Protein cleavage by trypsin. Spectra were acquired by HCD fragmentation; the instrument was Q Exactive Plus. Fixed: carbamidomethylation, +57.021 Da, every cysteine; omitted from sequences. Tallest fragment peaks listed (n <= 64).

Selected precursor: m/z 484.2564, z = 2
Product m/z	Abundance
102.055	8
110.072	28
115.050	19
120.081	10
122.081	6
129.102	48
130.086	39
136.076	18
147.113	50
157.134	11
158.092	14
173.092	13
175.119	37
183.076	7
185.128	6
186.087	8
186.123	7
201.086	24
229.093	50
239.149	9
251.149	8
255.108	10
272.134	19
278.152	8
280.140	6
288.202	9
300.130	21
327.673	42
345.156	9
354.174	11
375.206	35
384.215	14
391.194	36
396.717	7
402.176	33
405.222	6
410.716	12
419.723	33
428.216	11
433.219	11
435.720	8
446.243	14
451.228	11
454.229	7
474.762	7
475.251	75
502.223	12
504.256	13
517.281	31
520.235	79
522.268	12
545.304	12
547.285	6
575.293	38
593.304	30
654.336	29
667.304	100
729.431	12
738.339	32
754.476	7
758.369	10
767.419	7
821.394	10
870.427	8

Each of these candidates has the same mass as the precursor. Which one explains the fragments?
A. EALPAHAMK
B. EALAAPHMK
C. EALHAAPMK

C - EALHAAPMK.

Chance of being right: 0.99
Ions assigned:
- 147.11: y1
- 278.15: y2
- 375.21: y3
- 446.24: y4
- 517.28: y5
- 654.34: y6
- 327.67: y6^2
- 767.42: y7
- 384.22: y7^2
- 201.09: b2
- 451.23: b4
- 522.27: b5
- 593.30: b6
- 821.39: b8
- 129.10: y1-H2O
- 130.09: y1-NH3
- 183.08: b2-H2O
- 433.22: b4-H2O
- 504.26: b5-H2O
- 575.29: b6-H2O
- 102.06: a1
- 173.09: a2
- 475.25: parent-H2O^2
- 157.13: internal-AL-CO
- 185.13: internal-AL
- 251.15: internal-LH
- 280.14: internal-HAA
- 110.07: H immonium
Probably mixed in: GGNAFESER/2 at m/z 483.72, with b2 115.05, y1 175.12, b3 229.09, b4 300.13, y3 391.19, y4 520.24, y5 667.30, y6 738.34